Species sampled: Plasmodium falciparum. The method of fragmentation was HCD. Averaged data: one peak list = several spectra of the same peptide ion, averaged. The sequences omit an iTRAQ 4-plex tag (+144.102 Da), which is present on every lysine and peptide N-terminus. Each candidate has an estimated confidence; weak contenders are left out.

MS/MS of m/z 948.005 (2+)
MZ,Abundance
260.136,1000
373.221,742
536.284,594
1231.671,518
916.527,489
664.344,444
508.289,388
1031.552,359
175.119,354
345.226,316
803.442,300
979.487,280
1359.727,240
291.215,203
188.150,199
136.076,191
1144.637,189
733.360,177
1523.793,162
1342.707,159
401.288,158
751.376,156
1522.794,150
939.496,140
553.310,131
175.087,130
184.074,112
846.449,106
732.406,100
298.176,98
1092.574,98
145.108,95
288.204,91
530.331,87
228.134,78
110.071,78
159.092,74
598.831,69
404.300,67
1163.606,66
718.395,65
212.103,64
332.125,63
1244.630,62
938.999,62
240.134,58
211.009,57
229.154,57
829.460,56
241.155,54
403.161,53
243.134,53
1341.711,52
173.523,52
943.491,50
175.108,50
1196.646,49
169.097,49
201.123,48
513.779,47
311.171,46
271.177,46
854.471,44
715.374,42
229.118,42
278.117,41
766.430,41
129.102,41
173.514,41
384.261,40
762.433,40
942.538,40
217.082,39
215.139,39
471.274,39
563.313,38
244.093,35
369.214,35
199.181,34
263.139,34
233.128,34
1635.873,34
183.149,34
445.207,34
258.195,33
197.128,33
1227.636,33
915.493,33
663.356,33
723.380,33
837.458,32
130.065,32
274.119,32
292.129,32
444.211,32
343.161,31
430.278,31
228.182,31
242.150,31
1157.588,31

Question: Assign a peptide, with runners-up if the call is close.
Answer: DIYQSLDIAW(+15.99)ELLR
Estimated confidence: almost certain

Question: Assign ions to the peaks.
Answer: Imm-Y = 136.076 | intact tag = 145.108 | Imm-W = 159.092 | y1 = 175.119 | internal SL = 201.123 | internal EL-CO = 215.139 | internal LD = 229.118 | internal EL = 243.134 | b1 = 260.136 | y2-NH3 = 271.177 | internal AW(+15.99) = 274.119 | y2 = 288.204 | internal YQ = 292.129 | internal W(+15.99)E = 332.125 | a2 = 345.226 | b2 = 373.221 | y3-NH3 = 384.261 | y3 = 401.288 | internal AW(+15.99)E = 403.161 | internal QSLD = 444.211 | internal W(+15.99)EL = 445.207 | a3 = 508.289 | y4 = 530.331 | b3 = 536.284 | b4 = 664.344 | y5-NH3 = 715.374 | a5 = 723.380 | y5 = 732.406 | b5-H2O = 733.360 | b5 = 751.376 | y6 = 803.442 | b6-H2O = 846.449 | y7 = 916.527 | p-H2O++ = 938.999 | p-NH3++ = 939.496 | b7 = 979.487 | y8 = 1031.552 | b8 = 1092.574 | y9 = 1144.637 | b9 = 1163.606 | y10 = 1231.671 | y11-H2O = 1341.711 | y11-NH3 = 1342.707 | y11 = 1359.727 | y12 = 1522.794 | y12 iso1 = 1523.793 | y13 = 1635.873

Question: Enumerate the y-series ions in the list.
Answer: y1, y2, y3, y4, y5, y6, y7, y8, y9, y10, y11, y12 and y13.

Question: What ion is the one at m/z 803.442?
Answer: That's y6 at m/z 803.442, in other words the last 6 residues (AWELLR), charge 1+.

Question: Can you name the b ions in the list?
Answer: b1, b2, b3, b4, b5, b7, b8 and b9.